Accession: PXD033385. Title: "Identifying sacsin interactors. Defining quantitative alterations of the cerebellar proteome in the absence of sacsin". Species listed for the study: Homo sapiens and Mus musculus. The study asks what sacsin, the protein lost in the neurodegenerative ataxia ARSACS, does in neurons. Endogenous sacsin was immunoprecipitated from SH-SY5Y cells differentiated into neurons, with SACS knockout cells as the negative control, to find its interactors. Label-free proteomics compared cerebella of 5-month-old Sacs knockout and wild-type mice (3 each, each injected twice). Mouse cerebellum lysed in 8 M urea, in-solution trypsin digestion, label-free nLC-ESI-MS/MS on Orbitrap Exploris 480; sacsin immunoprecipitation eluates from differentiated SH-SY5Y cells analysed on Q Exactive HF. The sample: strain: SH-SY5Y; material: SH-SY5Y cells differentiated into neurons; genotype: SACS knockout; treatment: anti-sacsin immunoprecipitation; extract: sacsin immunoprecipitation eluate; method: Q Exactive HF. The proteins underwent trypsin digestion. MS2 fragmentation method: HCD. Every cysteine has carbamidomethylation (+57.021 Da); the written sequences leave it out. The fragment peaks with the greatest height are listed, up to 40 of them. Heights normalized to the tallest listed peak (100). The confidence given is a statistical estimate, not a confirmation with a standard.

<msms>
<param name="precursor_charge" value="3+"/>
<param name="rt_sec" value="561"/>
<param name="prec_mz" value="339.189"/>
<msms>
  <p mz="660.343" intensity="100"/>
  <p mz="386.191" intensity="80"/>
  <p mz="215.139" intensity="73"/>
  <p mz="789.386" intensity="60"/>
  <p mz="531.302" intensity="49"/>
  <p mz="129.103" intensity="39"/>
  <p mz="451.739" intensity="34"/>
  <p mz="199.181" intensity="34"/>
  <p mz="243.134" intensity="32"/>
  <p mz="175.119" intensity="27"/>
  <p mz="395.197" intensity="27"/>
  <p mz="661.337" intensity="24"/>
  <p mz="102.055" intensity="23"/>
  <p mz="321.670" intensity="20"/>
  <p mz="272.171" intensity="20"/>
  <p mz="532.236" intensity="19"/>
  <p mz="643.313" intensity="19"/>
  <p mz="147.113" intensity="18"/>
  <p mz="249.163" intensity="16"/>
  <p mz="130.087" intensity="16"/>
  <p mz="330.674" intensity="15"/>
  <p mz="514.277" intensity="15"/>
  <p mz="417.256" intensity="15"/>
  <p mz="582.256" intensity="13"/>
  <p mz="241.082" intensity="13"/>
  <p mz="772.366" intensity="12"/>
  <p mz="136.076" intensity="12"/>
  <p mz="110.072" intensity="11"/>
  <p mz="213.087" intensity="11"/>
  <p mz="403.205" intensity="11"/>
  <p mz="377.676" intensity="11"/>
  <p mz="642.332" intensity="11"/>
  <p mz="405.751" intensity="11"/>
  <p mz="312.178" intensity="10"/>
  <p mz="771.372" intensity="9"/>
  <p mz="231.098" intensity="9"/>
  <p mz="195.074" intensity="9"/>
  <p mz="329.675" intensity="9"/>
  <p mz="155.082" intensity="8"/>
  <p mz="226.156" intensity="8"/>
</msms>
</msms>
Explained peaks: 102.055 E immonium, 129.103 y_1-H2O, 130.087 y_1-NH3, 147.113 y_1, 199.181 a_2, 215.139 int. LE-CO, 243.134 int. LE, 321.670 y_5-H2O++, 330.674 y_5++, 386.191 y_6-H2O++, 395.197 y_6++, 417.256 y_3, 451.739 y_7++, 514.277 y_4-NH3, 531.302 y_4, 642.332 y_5-H2O, 643.313 y_5-NH3, 660.343 y_5, 771.372 y_6-H2O, 772.366 y_6-NH3, 789.386 y_6
Best candidate: ILEENNRK
Confidence: 99%
Modifications: none; Formula: C42H74N14O15; Theoretical neutral mass: 1014.5458 Da; Matched intensity: 74%; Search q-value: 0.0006; Neutral mass: 1014.545 Da; Order not fixed by the main ion series: N6-R7